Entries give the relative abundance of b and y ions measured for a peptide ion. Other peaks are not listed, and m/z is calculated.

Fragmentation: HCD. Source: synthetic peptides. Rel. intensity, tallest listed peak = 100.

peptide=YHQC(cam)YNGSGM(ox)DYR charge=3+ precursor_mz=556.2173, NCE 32
175.119 20 y1
300.626 5 y4^2
301.130 58 b2
329.137 5 y5^2
338.182 100 y2
372.653 4 y6^2
429.188 34 b3
453.209 32 y3
462.177 7 b7^2
589.219 41 b4
600.245 19 y4
657.266 61 y5
744.298 16 y6
752.282 15 b5
752.291 15 y12^2
801.320 29 y7
866.325 5 b6
915.362 10 y8
923.346 7 b7

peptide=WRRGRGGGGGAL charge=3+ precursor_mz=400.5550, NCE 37
132.102 93 y1
203.139 13 y2
343.188 10 b2
442.242 7 b8^2
470.752 15 b9^2
499.263 100 b10^2
534.782 16 b11^2

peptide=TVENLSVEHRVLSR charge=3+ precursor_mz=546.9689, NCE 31
175.119 2 y1
201.123 14 b2
315.706 1 y5^2
330.166 2 b3
375.235 1 y3
384.235 5 y6^2
444.209 1 b4
448.757 3 y7^2
498.291 4 y8^2
541.807 19 y9^2
557.293 1 b5
598.349 10 y10^2
655.370 28 y11^2
719.892 100 y12^2
767.464 1 y6
769.426 4 y13^2
1264.664 1 b11

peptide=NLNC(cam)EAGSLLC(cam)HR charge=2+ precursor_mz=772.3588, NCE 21
175.119 35 y1
228.134 29 b2
312.178 15 y2
472.209 27 y3
502.208 10 b4
585.293 16 y4
631.250 16 b5
658.795 100 y11^2
698.377 9 y5
702.288 7 b6
715.337 21 y12^2
785.409 12 y6
842.430 53 y7
913.467 45 y8
959.425 7 b9
1072.509 10 b10
1202.541 29 y10
1316.583 29 y11

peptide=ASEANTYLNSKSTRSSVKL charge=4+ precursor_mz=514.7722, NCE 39
132.102 87 y1
159.076 52 b2
260.197 100 y2
288.119 26 b3
439.259 7 y8^2
503.306 7 y9^2
546.822 21 y10^2
603.844 41 y11^2
660.386 41 y12^2
741.917 17 y13^2
790.478 12 y7
792.441 10 y14^2
849.463 8 y15^2
877.510 47 y8
1005.605 15 y9
1092.637 23 y10
1206.680 19 y11
1319.764 14 y12

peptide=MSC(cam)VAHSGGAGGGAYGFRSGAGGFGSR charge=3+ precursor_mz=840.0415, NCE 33
175.119 13 y1
219.080 5 b2
262.151 1 y2
319.172 2 y3
379.110 32 b3
466.241 1 y4
476.241 2 y10^2
478.179 11 b4
523.262 2 y5
549.216 7 b5
578.286 3 y12^2
580.284 5 y6
659.818 2 y13^2
686.275 15 b6
708.342 9 y8
723.847 2 y15^2
752.358 5 y16^2
773.307 10 b7
780.869 13 y17^2
795.374 11 y9
816.387 8 y18^2
830.328 2 b8
844.898 14 y19^2
873.409 62 y20^2
887.350 3 b9
916.925 100 y21^2
958.387 2 b10
985.454 47 y22^2
1020.973 36 y23^2
1070.507 6 y24^2
1129.451 2 b13
1150.522 2 y25^2
1200.488 2 b14

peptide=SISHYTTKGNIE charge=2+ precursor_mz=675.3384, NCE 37
148.060 51 y1
201.123 100 b2
261.145 57 y2
288.155 19 b3
425.214 93 b4
488.248 46 b9^2
531.764 45 y9^2
545.270 53 b10^2
575.280 19 y10^2
588.278 85 b5
601.812 10 b11^2
661.352 49 y6
689.325 47 b6
762.399 69 y7
790.373 40 b7
918.468 17 b8
925.463 91 y8
975.489 35 b9
1062.521 25 y9
1089.532 31 b10
1149.553 21 y10

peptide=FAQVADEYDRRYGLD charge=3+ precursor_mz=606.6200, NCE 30
134.045 2 y1
219.113 24 b2
247.129 1 y2
347.171 17 b3
390.212 13 y6^2
446.240 1 b4
529.257 5 y8^2
593.778 25 y9^2
623.315 1 y5
651.291 18 y10^2
686.810 80 y11^2
736.344 91 y12^2
779.416 6 y6
800.374 100 y13^2
835.892 66 y14^2

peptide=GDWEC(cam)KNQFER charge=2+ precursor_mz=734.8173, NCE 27
173.056 1 b2
175.119 14 y1
304.162 5 y2
359.135 13 b3
411.217 1 y6^2
451.230 9 y3
488.178 10 b4
491.232 18 y7^2
555.753 11 y8^2
579.289 9 y4
648.208 5 b5
648.793 100 y9^2
693.331 36 y5
706.307 7 y10^2
776.303 2 b6
821.426 19 y6
890.346 3 b7
981.457 34 y7
1018.405 3 b8
1110.500 14 y8
1165.473 1 b9
1294.516 3 b10
1296.579 1 y9